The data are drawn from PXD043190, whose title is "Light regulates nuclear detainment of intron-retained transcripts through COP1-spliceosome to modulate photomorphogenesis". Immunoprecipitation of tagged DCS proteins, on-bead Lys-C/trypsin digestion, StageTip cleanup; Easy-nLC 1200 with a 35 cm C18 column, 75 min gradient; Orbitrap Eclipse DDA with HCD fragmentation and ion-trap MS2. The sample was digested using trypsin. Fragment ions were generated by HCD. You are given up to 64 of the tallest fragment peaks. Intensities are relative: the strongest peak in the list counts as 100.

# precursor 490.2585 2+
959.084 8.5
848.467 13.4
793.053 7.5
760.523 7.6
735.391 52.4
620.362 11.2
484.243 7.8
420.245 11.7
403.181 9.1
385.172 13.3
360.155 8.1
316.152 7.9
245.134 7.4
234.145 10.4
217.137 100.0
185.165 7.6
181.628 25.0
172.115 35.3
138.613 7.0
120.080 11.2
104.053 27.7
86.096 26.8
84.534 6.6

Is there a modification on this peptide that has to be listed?
None to report.

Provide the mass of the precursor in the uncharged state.
978.502 Da, found by subtracting 1.00728 from the m/z and multiplying the difference by 2.

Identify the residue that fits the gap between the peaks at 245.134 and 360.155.
The residue mass of aspartate (D) is 115.027, which matches the gap of 115.021.

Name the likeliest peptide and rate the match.
MIDSISVSK (prob. 99%)

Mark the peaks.
immonium L/I 86.10, immonium M 104.05, a2 217.14, y2 234.15, b2 245.13, int. IDS 316.15, b3 360.16, int. DSIS 403.18, y4 420.25, y6 620.36, y7 735.39, y8 848.47

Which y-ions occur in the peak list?
y2, y4, y6, y7 and y8.

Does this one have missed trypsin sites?
Count: 0.

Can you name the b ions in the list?
b2 and b3.